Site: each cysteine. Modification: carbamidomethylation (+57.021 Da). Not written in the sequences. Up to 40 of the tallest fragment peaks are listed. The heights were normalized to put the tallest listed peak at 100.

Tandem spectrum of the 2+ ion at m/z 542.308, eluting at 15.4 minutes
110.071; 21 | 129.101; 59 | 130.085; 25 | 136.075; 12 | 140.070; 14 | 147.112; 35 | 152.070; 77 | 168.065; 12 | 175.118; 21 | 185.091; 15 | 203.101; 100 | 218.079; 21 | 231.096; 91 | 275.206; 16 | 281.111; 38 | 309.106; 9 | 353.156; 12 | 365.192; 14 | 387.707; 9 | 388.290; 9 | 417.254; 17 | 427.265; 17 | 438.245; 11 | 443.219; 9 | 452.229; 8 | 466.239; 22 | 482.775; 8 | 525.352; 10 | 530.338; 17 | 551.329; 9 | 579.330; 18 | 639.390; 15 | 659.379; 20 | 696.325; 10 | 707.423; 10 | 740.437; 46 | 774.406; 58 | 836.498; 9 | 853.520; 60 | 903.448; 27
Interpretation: TELTNHLKK
Assignment confidence: firm, 99%
Molecular formula: C47H82N14O15
Intensity explained: 57%
Bonds covered: 7 of 8
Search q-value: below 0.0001
Neutral mass: 1082.601 Da
Stretches of unproven order: T1-E2
Ions assigned:
147.112,y1
275.206,y2
388.290,y3
525.352,y4
639.390,y5
740.437,y6
853.520,y7
427.265,y7 2+
231.096,b2
696.325,b6
129.101,y1-H2O
130.085,y1-NH3
836.498,y7-NH3
482.775,y8-H2O 2+
203.101,a2
353.156,internal-TNH
365.192,internal-NHL
466.239,internal-LTNH
110.071,imm(H)

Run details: The peptides result from digestion with trypsin. Instrument: Orbitrap Exploris 480, HCD.